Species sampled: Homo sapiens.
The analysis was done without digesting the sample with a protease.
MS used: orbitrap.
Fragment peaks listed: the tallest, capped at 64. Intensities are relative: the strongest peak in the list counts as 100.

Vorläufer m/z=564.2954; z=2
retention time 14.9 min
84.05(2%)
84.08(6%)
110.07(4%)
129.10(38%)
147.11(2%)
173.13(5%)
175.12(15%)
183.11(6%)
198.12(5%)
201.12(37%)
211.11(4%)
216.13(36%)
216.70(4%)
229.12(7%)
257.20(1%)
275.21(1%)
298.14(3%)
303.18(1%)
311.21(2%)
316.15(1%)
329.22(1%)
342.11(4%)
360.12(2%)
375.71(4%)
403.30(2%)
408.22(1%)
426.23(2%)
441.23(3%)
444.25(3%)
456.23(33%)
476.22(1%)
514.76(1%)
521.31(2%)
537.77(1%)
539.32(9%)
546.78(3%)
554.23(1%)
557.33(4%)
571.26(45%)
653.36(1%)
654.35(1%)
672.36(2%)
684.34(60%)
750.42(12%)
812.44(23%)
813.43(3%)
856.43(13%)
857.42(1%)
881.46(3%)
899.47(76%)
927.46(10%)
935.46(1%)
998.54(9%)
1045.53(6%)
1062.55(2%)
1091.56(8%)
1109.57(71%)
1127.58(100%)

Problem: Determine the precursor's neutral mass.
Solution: The m/z less the proton mass (1.00728), all multiplied by 2, is 1126.576 Da.

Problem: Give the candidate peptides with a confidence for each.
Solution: EVSKIDGSHR
Confidence in the match: 99%

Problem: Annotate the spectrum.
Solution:
84.05,immonium E-H2O
84.08,immonium K-NH3
110.07,immonium H
175.12,y1
198.12,internal SK-H2O
201.12,a2
211.11,b2-H2O
216.13,internal SK
229.12,b2
298.14,b3-H2O
311.21,internal SKI-H2O
316.15,b3
329.22,internal SKI
426.23,b4-H2O
441.23,y8-H2O²⁺
444.25,b4
456.23,y4
539.32,b5-H2O
554.23,y5-NH3
557.33,b5
571.26,y5
654.35,b6-H2O
672.36,b6
684.34,y6
812.44,y7
881.46,y8-H2O
899.47,y8
935.46,b9-H2O
998.54,y9
1127.58,p